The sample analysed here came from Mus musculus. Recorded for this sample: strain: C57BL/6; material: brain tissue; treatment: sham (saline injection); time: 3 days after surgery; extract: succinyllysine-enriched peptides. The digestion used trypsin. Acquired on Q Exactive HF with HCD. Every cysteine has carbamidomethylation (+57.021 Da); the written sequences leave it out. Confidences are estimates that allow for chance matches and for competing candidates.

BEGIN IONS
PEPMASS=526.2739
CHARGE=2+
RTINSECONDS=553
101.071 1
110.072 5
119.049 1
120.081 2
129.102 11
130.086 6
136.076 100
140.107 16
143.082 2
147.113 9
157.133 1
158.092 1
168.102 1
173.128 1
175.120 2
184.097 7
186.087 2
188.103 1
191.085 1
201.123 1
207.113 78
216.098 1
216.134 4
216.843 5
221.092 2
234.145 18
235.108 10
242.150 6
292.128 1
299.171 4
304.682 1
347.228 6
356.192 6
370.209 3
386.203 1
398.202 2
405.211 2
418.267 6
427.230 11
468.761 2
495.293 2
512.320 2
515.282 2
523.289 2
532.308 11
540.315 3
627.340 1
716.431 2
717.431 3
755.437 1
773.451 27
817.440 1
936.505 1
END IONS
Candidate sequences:
1. AYGK(succ)NALSK [confident, 99%]
Chemical formula: C46H74N12O16; Calculated mass: 1050.5346 Da; Explained intensity: 68%; Source protein: Methylglutaconyl-CoA hydratase, mitochondrial (Auh, Q9JLZ3); Measured neutral mass: 1050.533 Da
Explained peaks:
129.102  y1-H2O
130.086  y1-NH3
136.076  immonium Y
147.113  y1
158.092  int(NA-CO)
186.087  int(NA)
201.123  y4-NH3^2
207.113  a2
216.134  y2-H2O
221.092  int(YG)
234.145  y2
235.108  b2
292.128  b3
299.171  int(NAL)
347.228  y3
386.203  int(NALS)
418.267  y4
515.282  y5-NH3
532.308  y5
817.440  y7